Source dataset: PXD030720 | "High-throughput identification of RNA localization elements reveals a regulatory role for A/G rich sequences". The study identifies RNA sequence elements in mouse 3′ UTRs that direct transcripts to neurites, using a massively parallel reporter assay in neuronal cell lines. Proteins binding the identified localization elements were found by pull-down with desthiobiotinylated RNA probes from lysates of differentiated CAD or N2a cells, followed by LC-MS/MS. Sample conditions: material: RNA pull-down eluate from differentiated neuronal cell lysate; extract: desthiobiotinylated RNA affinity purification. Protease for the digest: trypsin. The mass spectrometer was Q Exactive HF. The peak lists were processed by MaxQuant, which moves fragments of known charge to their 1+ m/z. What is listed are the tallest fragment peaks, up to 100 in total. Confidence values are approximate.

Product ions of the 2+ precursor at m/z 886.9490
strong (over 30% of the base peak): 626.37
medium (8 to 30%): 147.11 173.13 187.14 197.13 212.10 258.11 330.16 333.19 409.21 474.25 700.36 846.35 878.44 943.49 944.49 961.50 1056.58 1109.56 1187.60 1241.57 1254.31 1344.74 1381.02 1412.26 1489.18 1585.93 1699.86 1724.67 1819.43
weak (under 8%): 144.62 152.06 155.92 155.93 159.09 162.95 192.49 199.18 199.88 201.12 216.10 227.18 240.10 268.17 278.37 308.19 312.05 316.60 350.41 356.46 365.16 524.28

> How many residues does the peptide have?
Its length is 15 residues.

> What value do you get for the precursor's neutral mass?
Result 1771.883 Da; calc: (m/z − 1.00728) × 2.

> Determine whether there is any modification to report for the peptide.
No, none.

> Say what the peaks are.
y1 (147.11); Imm-W (159.09); b2-H2O (240.10); b2 (258.11); int ELS (330.16); y2 (333.19); y5 (626.37); parent-NH3²⁺ (878.44); y8 (943.49); y8 iso1 (944.49); y9 (1056.58); y10 (1187.60)

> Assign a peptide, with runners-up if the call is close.
#1 QELSQMLSETPPVWK [very strong]

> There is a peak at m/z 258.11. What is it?
Identity of m/z 258.11: b2 - the first 2 residues (QE), charge 1+.